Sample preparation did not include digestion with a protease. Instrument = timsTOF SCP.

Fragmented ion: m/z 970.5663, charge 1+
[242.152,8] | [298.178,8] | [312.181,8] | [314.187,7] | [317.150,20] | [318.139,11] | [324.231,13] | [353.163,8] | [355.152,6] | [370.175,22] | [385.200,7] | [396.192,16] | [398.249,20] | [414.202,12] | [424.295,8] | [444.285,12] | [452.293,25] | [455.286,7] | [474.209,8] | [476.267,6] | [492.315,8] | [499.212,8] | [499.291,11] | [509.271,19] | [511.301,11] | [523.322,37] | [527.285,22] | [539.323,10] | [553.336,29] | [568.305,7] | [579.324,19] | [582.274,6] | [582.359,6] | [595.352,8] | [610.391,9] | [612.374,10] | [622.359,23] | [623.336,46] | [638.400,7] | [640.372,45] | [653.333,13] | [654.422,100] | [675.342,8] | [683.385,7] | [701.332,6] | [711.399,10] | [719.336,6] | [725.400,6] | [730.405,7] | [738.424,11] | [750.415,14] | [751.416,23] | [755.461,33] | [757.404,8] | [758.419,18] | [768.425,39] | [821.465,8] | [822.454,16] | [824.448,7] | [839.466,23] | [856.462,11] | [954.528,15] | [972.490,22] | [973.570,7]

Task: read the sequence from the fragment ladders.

Neutral precursor mass: 969.559 Da, from m/z 970.5663 at charge 1+.

y ions read from the C-terminal end; the starting point is water plus a proton (19.018):
y? 444.285: +425.267 = an unread stretch
y? 654.422: +210.137 = perhaps L/I + P (order unknown)
y? 755.461: +101.039 = T
Last y ion to MH+: 215.11 = perhaps N + T, or Q + S (order unknown)

We read the b series from the N-terminus, starting from a proton (1.007):
b? 317.150: +316.143 = an unread stretch
b? 414.202: +97.052 = P
b? 527.285: +113.083 = L/I
b? 640.372: +113.087 = L/I
b? 768.425: +128.053 = Q
b? 839.466: +71.041 = A
Gap between the last b ion and the whole peptide (MH+, less water): 113.09 = L/I

Putting the steps together: <215.11>TPLLQAL. This is not a full sequence. Any L could be I.

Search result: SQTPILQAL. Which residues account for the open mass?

- SQ: calculated 215.091, observed 215.11
Its calculated mass is 969.549 Da, and the precursor gives 969.559.

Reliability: 99%
Explained peaks:
mz,ion
242.152,LQ internal
317.150,b3
324.231,PIL internal
396.192,b4-H2O
414.202,b4
444.285,y4
452.293,PILQ internal
499.291,a5
509.271,b5-H2O
523.322,PILQA internal
527.285,b5
612.374,a6
622.359,b6-H2O
623.336,b6-NH3
640.372,b6
654.422,y6
750.415,b7-H2O
751.416,b7-NH3
755.461,y7
768.425,b7
821.465,b8-H2O
822.454,b8-NH3
839.466,b8